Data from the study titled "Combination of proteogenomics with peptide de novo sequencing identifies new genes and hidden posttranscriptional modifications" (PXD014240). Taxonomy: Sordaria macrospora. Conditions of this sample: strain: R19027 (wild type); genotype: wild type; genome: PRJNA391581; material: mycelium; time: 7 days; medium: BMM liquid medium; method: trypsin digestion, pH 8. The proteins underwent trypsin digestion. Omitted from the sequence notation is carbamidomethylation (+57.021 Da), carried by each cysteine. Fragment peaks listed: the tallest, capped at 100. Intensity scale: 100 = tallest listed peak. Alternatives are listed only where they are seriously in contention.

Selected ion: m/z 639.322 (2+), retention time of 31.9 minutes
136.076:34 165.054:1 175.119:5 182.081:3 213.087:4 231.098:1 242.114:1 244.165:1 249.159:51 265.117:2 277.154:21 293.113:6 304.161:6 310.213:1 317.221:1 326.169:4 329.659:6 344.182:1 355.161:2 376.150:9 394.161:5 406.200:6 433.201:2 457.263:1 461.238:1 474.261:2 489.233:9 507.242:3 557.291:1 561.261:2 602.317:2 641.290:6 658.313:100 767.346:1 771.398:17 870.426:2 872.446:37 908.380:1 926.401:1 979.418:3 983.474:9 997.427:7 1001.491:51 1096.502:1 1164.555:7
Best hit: LYETLPQEER
Probability correct: 99%
Modified residues: none
Formula: C56H88N14O20
Calculated mass: 1276.6299 Da
Bond coverage: 9 of 9
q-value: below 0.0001
Protein's organism: Sordaria macrospora
Residues the ladder does not order: none
Annotation: {"y1": 175.119, "y2": 304.161, "y3": 433.201, "y4": 561.261, "y5": 658.313, "y5^2": 329.659, "y6": 771.398, "y7": 872.446, "y8": 1001.491, "y9": 1164.555, "b2": 277.154, "b3": 406.200, "b4": 507.242, "y5-NH3": 641.290, "y8-H2O": 983.474, "b4-H2O": 489.233, "b5-H2O": 602.317, "a2": 249.159, "int(ET-H2O)": 213.087, "int(ET)": 231.098, "int(YE-CO)": 265.117, "int(YE)": 293.113, "int(ETL-H2O)": 326.169, "int(ETL)": 344.182, "int(PQE)": 355.161, "int(YET-H2O)": 376.150, "int(YET)": 394.161, "Y immonium": 136.076}